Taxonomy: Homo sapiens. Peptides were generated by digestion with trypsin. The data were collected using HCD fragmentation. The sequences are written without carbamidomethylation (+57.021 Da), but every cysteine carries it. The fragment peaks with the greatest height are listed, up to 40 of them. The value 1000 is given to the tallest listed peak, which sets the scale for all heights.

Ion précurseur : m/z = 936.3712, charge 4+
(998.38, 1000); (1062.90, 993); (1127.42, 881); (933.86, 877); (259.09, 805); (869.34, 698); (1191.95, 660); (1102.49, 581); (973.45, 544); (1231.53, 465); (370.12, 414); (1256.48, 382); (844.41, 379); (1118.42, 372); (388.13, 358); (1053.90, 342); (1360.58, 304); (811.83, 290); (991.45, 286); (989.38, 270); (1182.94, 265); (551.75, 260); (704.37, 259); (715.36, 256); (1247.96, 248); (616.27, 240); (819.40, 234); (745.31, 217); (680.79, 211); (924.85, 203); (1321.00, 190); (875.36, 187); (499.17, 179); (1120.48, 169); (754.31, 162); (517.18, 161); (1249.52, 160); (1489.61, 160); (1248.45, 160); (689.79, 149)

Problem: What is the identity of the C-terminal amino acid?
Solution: Arginine, i.e. R.

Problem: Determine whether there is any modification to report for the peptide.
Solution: Negative.

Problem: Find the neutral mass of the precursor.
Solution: Computed: 3741.456 Da. Method: (m/z − 1.00728) × 4.

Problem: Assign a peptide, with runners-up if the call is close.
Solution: NLKTEEEEEEEEEEEEDDEEEEGDDEGQKSR (prob. 99%)

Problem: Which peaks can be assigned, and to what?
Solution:
m/z 998.38: y17++
m/z 1062.90: y18++
m/z 1127.42: y19++
m/z 933.86: y16++
m/z 259.09: EE internal
m/z 869.34: y15++
m/z 1191.95: y20++
m/z 1102.49: b9
m/z 973.45: b8
m/z 1231.53: b10
m/z 370.12: EEE-H2O internal
m/z 1256.48: y21++
m/z 844.41: b7
m/z 1118.42: b18++
m/z 388.13: EEE internal
m/z 1053.90: y18-H2O++
m/z 1360.58: b11
m/z 811.83: y14++
m/z 991.45: y9
m/z 989.38: y17-H2O++
m/z 1182.94: b19++
m/z 551.75: b9++
m/z 704.37: y6
m/z 715.36: b6
m/z 1247.96: y21-NH3++
m/z 616.27: b10++
m/z 819.40: y7
m/z 745.31: b12++
m/z 680.79: b11++
m/z 924.85: y16-H2O++
m/z 1321.00: y22++
m/z 1120.48: y10
m/z 754.31: y13++
m/z 517.18: EEEE internal
m/z 1249.52: y11
m/z 1489.61: b12
m/z 689.79: y12++